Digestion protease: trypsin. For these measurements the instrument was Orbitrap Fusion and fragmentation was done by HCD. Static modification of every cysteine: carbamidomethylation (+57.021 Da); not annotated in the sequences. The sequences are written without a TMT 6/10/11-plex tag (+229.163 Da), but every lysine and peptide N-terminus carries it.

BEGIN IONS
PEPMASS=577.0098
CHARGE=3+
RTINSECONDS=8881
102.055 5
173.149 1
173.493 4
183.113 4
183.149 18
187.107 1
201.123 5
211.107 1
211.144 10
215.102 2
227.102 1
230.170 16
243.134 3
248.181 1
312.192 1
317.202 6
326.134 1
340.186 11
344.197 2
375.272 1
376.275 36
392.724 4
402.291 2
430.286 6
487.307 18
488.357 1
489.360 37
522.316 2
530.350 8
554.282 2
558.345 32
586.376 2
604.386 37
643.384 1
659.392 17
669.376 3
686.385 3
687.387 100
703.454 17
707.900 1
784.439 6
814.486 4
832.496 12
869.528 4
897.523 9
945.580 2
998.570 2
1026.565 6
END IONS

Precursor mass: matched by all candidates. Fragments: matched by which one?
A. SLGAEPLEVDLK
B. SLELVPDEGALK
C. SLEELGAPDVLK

Option A.

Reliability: 99%
Identified fragments: {"y1+": 376.28, "y2+": 489.36, "y3+": 604.39, "y4+": 703.45, "y5+": 832.50, "y6+": 945.58, "b1+": 317.20, "b2+": 430.29, "b3+": 487.31, "b4+": 558.35, "b5+": 687.39, "b6+": 784.44, "b7+": 897.52, "b8+": 1026.57, "y3-H2O+": 586.38, "y5-H2O+": 814.49, "b5-H2O+": 669.38, "a2+": 402.29, "a4+": 530.35, "a5+": 659.39, "a7+": 869.53, "a8+": 998.57, "PL-CO internal": 183.15, "VD-CO internal": 187.11, "PL internal": 211.14, "VD internal": 215.10, "EP internal": 227.10, "LE internal": 243.13, "EPL internal": 340.19, "PLEVD internal": 554.28, "imm E": 102.06, "whole tag": 230.17}